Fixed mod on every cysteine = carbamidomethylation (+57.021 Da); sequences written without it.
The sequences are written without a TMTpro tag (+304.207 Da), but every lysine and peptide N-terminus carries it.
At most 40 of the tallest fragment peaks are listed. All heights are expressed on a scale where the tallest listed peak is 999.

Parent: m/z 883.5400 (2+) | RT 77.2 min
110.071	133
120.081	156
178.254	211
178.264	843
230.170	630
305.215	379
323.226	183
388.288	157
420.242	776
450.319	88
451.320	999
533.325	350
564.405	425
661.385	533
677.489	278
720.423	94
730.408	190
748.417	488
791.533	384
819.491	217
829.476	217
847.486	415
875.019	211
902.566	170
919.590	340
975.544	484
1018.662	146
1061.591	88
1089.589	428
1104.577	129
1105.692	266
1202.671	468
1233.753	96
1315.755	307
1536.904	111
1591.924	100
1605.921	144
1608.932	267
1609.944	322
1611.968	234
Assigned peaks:
451.320  y1
564.405  y2
677.489  y3
791.533  y4
919.590  y5
1018.662  y6
1105.692  y7
1233.753  y8
420.242  b1
533.325  b2
661.385  b3
748.417  b4
847.486  b5
975.544  b6
1089.589  b7
1202.671  b8
1315.755  b9
902.566  y5-NH3
730.408  b4-H2O
829.476  b5-H2O
720.423  a4
819.491  a5
1061.591  a7
875.019  parent-NH3^2
305.215  whole tag
Rank 1: DLQSVQNLLK
ID confidence: 99%
Alternative assignments: none
Formula: C66[13C]14H138N16[15N]4O23
Theoretical neutral mass: 1765.0595 Da
Error: +3.4 ppm
Bonds covered: 9 of 9
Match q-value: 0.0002
Source protein: Spectrin alpha chain, erythrocytic 1 (Spta1, P08032)

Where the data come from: Organism: Mus musculus. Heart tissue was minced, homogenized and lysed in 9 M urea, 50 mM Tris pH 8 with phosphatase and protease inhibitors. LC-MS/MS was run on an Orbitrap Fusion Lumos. Digestion was done with trypsin. Fragmentation was carried out by HCD, with Orbitrap Fusion Lumos as the instrument.